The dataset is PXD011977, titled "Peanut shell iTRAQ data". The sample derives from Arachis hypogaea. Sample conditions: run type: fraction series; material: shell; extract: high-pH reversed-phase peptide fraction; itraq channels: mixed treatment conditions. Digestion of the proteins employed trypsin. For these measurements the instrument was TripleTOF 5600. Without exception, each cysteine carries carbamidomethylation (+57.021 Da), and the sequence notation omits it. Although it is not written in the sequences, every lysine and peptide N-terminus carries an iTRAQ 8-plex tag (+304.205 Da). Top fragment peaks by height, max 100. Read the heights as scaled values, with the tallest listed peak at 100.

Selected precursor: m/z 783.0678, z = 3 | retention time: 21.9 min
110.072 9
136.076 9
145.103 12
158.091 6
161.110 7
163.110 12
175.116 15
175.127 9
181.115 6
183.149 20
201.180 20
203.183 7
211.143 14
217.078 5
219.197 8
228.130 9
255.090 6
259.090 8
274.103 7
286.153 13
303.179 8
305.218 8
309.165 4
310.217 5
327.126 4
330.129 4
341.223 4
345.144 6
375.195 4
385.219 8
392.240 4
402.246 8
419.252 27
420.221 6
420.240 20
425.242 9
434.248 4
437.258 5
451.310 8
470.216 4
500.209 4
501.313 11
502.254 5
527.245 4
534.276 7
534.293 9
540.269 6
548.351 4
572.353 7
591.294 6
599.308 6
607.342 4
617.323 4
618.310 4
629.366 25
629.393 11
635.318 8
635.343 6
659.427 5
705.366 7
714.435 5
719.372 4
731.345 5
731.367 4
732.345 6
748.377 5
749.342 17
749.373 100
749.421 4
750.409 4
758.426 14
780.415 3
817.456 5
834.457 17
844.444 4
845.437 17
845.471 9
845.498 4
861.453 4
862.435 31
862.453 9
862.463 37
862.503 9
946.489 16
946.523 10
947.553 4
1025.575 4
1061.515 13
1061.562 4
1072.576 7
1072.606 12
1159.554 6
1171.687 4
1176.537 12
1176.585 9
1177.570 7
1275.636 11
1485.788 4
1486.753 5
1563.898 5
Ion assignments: y1 +R 175.116 | y2 +Q 303.179 | y3 +V 402.246 | y4 +V 501.313 | y5 +A 572.353 | y6 +G 629.366 | y7 +E 758.426 | y8 +S 845.437 | y9 +T 946.489 | y10 +D 1061.515 | y11 +D 1176.537 | y12 +V 1275.636 | b1 +D 420.240 | b2 +N 534.276 | b3 +T 635.318 | b4 +N 749.373 | b5 +L 862.453 | b7 +PL 1072.606 | y1-NH3 158.091 | y2-NH3 286.153 | y3-NH3 385.219 | b3-H2O 617.323 | b3-NH3 618.310 | b4-H2O 731.367 | b4-NH3 732.345 | b5-H2O 844.444 | a1 392.240 | a3 607.342 | a5 834.457 | int. SEG 274.103 | int. VDD 330.129
Assignment: DNTNLPLVDDTSEGAVVQR 99%
Monoisotopic mass: 2346.1970 Da
Precursor error: -6.6 ppm
Explained intensity: 42%
Bond coverage: 17 of 18
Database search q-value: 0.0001
Measured neutral mass: 2346.182 Da